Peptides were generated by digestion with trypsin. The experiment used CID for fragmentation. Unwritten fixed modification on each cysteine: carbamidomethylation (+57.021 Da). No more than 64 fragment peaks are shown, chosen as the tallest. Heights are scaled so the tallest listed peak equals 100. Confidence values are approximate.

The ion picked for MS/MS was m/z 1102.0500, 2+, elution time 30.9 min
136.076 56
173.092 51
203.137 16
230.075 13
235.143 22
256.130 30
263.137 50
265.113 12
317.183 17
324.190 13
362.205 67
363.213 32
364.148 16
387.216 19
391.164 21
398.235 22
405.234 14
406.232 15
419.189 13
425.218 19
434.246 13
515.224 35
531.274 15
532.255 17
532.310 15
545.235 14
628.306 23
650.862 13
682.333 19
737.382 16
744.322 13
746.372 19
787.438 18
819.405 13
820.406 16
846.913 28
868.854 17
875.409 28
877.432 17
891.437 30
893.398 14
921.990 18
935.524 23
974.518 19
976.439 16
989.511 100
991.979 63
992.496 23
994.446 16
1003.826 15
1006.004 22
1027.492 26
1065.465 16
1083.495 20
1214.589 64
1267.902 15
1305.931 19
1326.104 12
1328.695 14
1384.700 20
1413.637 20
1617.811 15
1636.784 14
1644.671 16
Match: YVVPSCLGLPLEYGSYTTAL, probability 0.90
PTMs: only the fixed ones
Elemental formula: C102H155N21O31S
Precursor mass error: -2.9 ppm
Explained intensity: 36%
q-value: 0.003
Residues whose order the peaks leave open: Y1-V2, P4-L7, G8-L9, P10-E12, Y13-Y16, A19-L20
Peak identities: 136.076: imm(Y); 203.137: y2+; 235.143: a2+; 263.137: b2+; 362.205: b3+; 405.234: y4+; 515.224: PSCLG internal; 628.306: PSCLGL internal; 819.405: b7+; 875.409: y8+; 989.511: b9+; 1214.589: y11+; 1328.695: b12+; 1384.700: y13+; 1617.811: b15-H2O+